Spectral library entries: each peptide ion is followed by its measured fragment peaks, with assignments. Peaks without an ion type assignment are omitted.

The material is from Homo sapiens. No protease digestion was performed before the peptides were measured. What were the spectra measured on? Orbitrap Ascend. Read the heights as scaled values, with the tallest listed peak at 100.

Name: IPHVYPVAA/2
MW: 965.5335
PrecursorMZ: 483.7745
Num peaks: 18
110.071 14 immonium H
136.076 47 immonium Y
161.092 42 y2
183.150 7 a2
334.188 8 internal PHV
348.202 8 b3
400.199 9 internal HVY
447.272 15 b4
497.251 32 internal PHVY
582.340 11 a5
594.303 10 internal PHVYP
610.335 74 b5
693.373 18 internal PHVYPV
707.390 67 b6
778.461 18 a7
806.458 100 b7
853.459 9 y8
877.495 21 b8
Estimated probability: 99%

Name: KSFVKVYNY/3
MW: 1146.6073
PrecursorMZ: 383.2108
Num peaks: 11
120.081 23 immonium F
136.076 100 immonium Y
182.081 14 y1
198.124 6 b2-H2O
216.134 10 b2
345.220 4 b6^2+
363.201 5 b3
434.276 4 a4
444.259 3 b4-H2O
462.271 9 b4
590.365 3 b5
Estimated probability: 99%

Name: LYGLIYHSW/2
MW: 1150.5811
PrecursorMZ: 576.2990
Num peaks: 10
110.071 12 immonium H
136.076 100 immonium Y
205.099 12 y1
249.160 66 a2
277.155 18 b2
292.130 9 y2
429.189 19 y3
705.336 13 y5
875.437 57 y7
1038.507 15 y8
Estimated probability: 99%